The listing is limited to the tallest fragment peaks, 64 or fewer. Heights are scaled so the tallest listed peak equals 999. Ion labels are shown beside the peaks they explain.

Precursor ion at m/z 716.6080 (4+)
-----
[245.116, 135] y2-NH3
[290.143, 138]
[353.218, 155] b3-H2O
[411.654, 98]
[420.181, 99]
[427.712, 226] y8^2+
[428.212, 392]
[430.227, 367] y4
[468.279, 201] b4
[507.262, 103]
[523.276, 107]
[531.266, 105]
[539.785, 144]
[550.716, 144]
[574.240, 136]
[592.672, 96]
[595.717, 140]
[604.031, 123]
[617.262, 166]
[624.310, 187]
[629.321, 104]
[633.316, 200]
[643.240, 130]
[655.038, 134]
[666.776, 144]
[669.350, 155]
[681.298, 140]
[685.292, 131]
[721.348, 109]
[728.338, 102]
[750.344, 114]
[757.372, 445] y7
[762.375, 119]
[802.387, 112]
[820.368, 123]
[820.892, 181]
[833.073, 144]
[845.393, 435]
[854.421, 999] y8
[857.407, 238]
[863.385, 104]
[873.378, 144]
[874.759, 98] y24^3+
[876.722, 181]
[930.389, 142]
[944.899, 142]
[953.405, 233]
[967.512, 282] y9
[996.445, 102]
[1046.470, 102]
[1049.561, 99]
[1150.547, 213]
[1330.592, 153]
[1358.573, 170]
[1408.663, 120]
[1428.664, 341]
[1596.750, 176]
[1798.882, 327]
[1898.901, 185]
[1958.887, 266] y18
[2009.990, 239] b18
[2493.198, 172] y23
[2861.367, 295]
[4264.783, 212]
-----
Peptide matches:
  KLEPPPKDPEQEDQGHALPPETPADK (strong, 90%)
Error: -0.2 ppm | Explained intensity: 30% | Cleavages seen: 8 of 25 | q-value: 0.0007 | Species: Mus musculus | Residues whose order the peaks leave open: K1-L2, P5-D8, P9-A17, P20-T22, P23-K26

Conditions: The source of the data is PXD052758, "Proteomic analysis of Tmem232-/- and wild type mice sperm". The sample comes from Mus musculus. Experimental condition: material: sperm from caudal epididymis; time: 8 weeks old; multiplexed genotypes: Tmem232 knockout and wild type. Digestion enzyme: trypsin. Spectrometer: timsTOF Pro. Fragment peaks have been charge-reduced to 1+ wherever their charge could be determined.